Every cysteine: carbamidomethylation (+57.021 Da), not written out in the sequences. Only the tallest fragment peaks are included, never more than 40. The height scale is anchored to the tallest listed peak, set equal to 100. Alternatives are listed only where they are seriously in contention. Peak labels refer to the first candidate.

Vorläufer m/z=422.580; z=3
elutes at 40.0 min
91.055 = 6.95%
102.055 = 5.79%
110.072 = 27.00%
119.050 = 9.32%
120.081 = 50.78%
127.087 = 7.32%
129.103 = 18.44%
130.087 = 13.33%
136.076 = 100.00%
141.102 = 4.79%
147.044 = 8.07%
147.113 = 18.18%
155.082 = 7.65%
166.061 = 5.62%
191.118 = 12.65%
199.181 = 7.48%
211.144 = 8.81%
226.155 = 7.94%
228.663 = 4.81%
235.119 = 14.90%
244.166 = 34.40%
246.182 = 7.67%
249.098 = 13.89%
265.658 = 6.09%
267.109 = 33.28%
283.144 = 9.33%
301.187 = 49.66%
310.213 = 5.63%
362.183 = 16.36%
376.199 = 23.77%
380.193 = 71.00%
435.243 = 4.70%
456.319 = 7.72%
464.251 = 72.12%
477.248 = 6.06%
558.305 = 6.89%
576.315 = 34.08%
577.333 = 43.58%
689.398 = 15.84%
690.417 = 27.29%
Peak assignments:
y_1 +K: 147.113
y_2 +P: 244.166
y_3 +G: 301.187
y_4 +Y: 464.251
y_5 +I: 577.333
y_6 +L: 690.417
b_2 +EH: 267.109
b_3 +I: 380.193
b_4 +P: 477.248
b_5 +V: 576.315
b_6 +L: 689.398
y_1-H2O: 129.103
y_1-NH3: 130.087
y_2-H2O: 226.155
b_2-H2O: 249.098
b_3-H2O: 362.183
b_5-H2O: 558.305
a_1: 102.055
int(GP-CO): 127.087
int(GP): 155.082
int(IP): 211.144
int(IPV): 310.213
Imm-H: 110.072
Imm-Y: 136.076
Putative peptide: EHIPVLIYGPK
Confidence: very strong, 99%
PTMs: none; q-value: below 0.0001

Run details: The origin of the sample is Photorhabdus laumondii. The peptides result from digestion with trypsin. Note that the instrument was Q Exactive.